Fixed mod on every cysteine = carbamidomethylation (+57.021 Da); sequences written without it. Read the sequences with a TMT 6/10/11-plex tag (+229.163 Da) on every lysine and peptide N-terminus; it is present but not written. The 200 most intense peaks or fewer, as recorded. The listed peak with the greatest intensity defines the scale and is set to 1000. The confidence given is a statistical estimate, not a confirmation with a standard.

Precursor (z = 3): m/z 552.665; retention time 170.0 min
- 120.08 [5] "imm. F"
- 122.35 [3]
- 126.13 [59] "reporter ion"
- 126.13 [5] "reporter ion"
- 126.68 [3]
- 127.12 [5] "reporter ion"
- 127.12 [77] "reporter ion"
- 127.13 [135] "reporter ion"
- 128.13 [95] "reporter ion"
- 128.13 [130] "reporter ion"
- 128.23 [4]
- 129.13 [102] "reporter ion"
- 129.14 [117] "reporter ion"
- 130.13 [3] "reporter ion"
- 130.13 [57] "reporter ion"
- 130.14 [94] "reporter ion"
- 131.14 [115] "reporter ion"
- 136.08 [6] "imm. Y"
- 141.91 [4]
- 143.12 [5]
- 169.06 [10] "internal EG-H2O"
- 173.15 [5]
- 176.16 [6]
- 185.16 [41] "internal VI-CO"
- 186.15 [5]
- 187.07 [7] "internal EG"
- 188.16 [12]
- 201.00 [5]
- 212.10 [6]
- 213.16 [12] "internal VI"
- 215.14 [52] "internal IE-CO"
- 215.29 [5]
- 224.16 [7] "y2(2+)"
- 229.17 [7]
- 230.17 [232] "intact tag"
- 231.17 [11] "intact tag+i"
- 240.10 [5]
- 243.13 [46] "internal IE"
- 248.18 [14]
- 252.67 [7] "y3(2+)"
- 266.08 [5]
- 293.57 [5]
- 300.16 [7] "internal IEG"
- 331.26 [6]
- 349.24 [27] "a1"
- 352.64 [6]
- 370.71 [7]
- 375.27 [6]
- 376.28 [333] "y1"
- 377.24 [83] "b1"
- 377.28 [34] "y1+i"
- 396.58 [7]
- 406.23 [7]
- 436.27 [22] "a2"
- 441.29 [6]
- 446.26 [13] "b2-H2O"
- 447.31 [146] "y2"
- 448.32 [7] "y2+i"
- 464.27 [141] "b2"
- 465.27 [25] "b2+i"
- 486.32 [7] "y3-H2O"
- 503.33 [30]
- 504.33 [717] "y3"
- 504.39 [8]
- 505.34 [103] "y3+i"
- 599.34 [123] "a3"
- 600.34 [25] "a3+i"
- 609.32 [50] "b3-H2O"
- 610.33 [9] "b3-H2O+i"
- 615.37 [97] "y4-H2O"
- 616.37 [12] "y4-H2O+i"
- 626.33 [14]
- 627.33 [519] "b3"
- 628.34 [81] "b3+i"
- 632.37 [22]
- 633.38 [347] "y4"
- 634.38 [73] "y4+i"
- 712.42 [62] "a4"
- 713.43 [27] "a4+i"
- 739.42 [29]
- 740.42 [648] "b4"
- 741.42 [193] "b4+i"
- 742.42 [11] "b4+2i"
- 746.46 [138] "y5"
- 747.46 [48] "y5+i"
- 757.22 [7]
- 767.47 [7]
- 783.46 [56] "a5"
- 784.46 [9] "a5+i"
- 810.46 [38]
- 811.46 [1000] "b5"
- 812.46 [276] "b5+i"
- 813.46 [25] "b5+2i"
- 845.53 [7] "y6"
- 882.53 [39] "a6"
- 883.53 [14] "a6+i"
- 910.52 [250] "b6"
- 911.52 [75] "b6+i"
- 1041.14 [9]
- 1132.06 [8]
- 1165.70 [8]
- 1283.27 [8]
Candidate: FSYLAVIEGAK (confidence 99%)
Molecular formula: C73[13C]8H128N14[15N]2O20
Organism: Homo sapiens
Precursor neutral mass: 1654.973 Da
Order not fixed by the main ion series: none

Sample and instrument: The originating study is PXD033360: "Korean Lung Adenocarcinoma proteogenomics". The sample derives from Homo sapiens. Recorded for this sample: material: lung tissue; clinical group: never-smoker lung adenocarcinoma without EGFR or ALK alteration; extract: tryptic peptides, high-pH reversed-phase fraction, global proteome; fraction: 22. Protein cleavage by trypsin. Fragmentation: HCD; instrument: Q Exactive.